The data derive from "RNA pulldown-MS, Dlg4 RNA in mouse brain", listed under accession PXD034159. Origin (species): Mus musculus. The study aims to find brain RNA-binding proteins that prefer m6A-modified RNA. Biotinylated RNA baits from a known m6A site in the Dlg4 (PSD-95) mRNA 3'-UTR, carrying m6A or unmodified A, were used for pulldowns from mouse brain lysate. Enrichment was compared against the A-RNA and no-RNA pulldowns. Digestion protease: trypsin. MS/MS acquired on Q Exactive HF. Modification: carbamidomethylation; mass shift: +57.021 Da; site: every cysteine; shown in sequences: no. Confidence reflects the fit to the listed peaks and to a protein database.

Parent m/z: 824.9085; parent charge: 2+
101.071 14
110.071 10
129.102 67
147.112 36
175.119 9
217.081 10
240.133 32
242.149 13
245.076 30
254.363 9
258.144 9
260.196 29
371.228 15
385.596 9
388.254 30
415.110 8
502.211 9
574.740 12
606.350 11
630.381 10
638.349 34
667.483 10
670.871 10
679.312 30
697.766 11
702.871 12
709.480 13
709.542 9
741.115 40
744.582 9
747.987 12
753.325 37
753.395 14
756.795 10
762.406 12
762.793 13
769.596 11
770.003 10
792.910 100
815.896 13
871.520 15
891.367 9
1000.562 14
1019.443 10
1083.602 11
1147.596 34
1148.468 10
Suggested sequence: DEEKM(+15.99)ELQEIQLK
Chance of being right: 0.50
Next best: DEEKM(+15.99)EIQEIQLK (prob. 0.50)
I/L variants: identical fragment masses.
Peak annotations (top candidate):
* 792.910 = parent-CH4SO++
* 129.102 = y_1-H2O
* 147.112 = y_1
* 1147.596 = y_9
* 638.349 = y_10++
* 245.076 = b_2
* 388.254 = y_3
* 260.196 = y_2
* 371.228 = y_3-NH3
* 871.520 = y_7
* 1000.562 = y_8
* 101.071 = imm Q
* 815.896 = parent-H2O++
* 702.871 = y_11++
* 574.740 = b_9++
* 1083.602 = y_9-CH4SO
* 606.350 = y_10-CH4SO++
* 630.381 = y_5
* 670.871 = y_11-CH4SO++
* 217.081 = a_2
* 1148.468 = b_9
* 891.367 = b_7
* 502.211 = b_4